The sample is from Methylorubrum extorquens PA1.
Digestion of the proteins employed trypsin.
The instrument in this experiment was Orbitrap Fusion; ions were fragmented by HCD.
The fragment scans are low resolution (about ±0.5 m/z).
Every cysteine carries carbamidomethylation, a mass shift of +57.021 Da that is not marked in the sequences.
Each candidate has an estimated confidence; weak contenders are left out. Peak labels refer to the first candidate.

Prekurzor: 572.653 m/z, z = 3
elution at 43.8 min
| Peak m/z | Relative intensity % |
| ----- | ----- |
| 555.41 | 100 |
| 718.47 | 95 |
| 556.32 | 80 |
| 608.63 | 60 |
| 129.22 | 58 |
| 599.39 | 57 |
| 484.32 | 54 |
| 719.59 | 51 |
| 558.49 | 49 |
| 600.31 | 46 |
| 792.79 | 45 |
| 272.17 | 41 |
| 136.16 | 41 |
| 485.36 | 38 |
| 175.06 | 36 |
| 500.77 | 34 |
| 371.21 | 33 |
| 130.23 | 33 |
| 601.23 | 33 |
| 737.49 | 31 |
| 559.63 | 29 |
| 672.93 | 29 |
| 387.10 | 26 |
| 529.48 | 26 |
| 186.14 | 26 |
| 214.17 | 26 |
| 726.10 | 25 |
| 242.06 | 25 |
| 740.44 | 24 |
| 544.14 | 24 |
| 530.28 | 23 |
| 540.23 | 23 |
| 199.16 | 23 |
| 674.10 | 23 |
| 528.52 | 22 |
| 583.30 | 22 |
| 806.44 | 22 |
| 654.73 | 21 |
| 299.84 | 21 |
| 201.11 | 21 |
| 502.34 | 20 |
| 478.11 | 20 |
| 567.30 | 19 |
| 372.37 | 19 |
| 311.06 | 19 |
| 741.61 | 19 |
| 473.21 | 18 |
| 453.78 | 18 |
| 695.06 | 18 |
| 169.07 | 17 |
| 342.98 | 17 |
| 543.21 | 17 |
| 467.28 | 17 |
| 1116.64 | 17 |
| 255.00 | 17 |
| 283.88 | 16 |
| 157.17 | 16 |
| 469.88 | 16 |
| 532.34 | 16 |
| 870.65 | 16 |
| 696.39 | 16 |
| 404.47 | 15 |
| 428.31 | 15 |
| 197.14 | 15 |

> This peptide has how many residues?
16 residues in total.

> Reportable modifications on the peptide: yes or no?
No modifications to list.

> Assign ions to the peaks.
555.41  y5
718.47  y6
484.32  y4 or b5
719.59  y6+i
272.17  y2
136.16  immonium Y
175.06  y1
371.21  y3
186.14  y3^2
214.17  a2
583.30  b6
567.30  y10^2
467.28  b5-NH3 or y4-NH3

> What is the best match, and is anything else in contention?
LKGGQVADTQYALVPR, firm

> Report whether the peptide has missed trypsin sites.
The sequence shows 1: after K2.

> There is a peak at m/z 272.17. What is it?
The annotation at m/z 272.17 is y2, which stands for the last 2 residues (PR), charge 1+.